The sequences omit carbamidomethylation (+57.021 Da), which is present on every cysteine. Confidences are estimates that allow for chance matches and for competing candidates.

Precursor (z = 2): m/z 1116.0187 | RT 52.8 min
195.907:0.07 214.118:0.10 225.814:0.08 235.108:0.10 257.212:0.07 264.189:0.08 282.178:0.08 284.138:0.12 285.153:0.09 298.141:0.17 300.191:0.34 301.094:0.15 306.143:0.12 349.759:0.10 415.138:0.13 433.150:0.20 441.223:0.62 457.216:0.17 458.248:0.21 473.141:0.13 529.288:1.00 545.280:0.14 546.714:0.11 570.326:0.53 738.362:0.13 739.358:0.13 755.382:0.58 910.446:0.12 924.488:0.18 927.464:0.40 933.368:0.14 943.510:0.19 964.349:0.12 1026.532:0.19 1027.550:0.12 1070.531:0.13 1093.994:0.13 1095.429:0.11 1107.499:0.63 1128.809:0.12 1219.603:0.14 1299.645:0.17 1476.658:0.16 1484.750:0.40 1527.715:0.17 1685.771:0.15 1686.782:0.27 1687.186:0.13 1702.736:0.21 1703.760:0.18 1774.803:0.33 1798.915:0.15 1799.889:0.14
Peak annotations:
284.14  PW internal
298.14  APE internal
415.14  b3-NH3
441.22  y3-NH3
458.25  y3
529.29  y4
546.71  b9++
738.36  y6-NH3
755.38  y6
910.45  y8-NH3
927.46  y8
1026.53  y9
1107.50  p-NH3++
1299.65  y11
1476.66  b13
1702.74  b15
1799.89  y16
Sequence: CRDGLTNN(+0.98)CIVTAPEAPWR 0.35 / CRDGLTN(+0.98)NCIVTAPEAPWR 0.30 / CR(+0.98)DGLTNNCIVTAPEAPWR 0.15
Measured neutral mass: 2230.023 Da

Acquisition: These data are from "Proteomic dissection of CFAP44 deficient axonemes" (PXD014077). Biological source: Leishmania mexicana MHOM/GT/2001/U1103. Conditions of this sample: strain: MHOM/GT/2001/U1103 Cas9 T7; material: flagellar skeletons (axonemes) of promastigotes; genotype: parental (Cas9 T7); extract: detergent- and salt-insoluble flagellar skeleton fraction. Protease used: trypsin. Fragment spectra were generated by HCD and measured on Q Exactive.